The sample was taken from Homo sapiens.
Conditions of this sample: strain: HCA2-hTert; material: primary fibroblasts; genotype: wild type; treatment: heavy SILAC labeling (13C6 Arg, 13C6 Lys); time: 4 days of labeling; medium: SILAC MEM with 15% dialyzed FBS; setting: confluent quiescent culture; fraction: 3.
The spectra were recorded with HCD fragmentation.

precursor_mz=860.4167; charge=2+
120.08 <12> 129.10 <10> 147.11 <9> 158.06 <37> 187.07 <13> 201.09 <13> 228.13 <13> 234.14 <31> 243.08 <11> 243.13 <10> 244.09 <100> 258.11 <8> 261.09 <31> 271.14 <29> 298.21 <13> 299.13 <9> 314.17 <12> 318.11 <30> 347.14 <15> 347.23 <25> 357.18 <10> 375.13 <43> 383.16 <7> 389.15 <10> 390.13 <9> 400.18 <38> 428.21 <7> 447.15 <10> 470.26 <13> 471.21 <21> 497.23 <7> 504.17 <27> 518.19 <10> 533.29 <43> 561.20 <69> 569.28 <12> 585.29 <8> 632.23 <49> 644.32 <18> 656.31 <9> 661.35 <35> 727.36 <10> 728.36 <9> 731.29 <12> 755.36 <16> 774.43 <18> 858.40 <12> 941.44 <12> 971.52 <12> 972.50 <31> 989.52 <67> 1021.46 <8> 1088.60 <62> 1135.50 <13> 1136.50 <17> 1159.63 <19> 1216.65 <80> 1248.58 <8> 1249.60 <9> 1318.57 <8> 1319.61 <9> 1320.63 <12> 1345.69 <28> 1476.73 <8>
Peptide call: (+43.01)-AEMEGAVQSIQGELSK
Confidence: 0.99
Other candidates: none close
Modified residues: carbamylation on the N-terminus
Precursor mass error: +2.5 ppm
Protein match: Caveolae-associated protein 1 (CAVIN1, Q6NZI2)
Residues: 80-95
Organism: Homo sapiens
Precursor neutral mass: 1718.819 Da
Ion assignments: y(1)-H2O at 129.10, y(1) at 147.11, EG internal at 187.07, VQ internal at 228.13, y(2) at 234.14, EM-H2O internal at 243.08, EL internal at 243.13, b(2) at 244.09, EGA internal at 258.11, EM internal at 261.09, MEG internal at 318.11, a(3) at 347.14, y(3) at 347.23, EGAV internal at 357.18, b(3) at 375.13, MEGA internal at 389.15, EME internal at 390.13, IQGE internal at 428.21, EMEG internal at 447.15, b(4) at 504.17, y(5) at 533.29, b(5) at 561.20, b(6) at 632.23, y(6)-NH3 at 644.32, y(6) at 661.35, y(7) at 774.43, y(9)-H2O at 971.52, y(9)-NH3 at 972.50, y(9) at 989.52, y(10) at 1088.60, y(11) at 1159.63, y(12) at 1216.65, y(13) at 1345.69, y(14) at 1476.73